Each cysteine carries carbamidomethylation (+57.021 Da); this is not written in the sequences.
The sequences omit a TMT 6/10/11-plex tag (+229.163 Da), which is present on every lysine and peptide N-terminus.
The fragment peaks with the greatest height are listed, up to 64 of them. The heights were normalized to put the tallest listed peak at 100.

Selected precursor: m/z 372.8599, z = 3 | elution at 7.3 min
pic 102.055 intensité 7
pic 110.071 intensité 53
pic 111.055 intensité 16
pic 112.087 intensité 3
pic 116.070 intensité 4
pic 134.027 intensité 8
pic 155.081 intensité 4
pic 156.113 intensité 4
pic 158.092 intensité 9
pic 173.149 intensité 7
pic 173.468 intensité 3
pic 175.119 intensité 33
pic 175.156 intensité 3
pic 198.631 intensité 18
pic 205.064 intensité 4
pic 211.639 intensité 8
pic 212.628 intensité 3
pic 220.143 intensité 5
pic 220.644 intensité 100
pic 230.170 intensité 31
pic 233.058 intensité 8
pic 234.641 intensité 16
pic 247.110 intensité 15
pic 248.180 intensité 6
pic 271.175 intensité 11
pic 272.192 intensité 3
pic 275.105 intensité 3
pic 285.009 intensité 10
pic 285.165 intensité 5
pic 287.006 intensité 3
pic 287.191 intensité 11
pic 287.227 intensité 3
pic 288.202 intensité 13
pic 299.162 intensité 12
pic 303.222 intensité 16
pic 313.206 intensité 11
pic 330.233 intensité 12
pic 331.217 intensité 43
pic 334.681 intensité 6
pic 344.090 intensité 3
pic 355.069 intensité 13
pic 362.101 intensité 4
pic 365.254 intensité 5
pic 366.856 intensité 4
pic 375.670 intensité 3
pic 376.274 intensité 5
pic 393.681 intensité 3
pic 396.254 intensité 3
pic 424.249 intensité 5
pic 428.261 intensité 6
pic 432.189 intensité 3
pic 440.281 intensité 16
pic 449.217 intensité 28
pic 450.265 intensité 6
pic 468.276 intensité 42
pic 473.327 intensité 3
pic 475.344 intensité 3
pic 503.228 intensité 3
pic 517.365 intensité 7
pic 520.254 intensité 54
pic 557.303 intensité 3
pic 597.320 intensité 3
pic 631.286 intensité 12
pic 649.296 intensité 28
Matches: not identified
Observed mass: 1115.558 Da

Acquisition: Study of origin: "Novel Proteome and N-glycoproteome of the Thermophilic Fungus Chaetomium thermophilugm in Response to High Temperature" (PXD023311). The biological source of the sample is Thermochaetoides thermophila. Experimental condition: strain: CGMCC 3.17990; material: mycelium; medium: CCM medium; time: 3 days growth; temperature: 30, 50 and 55 °C mixed in one TMT set; fraction: 1. Proteins were digested with trypsin. Instrument: Q Exactive Plus (fragmentation by HCD).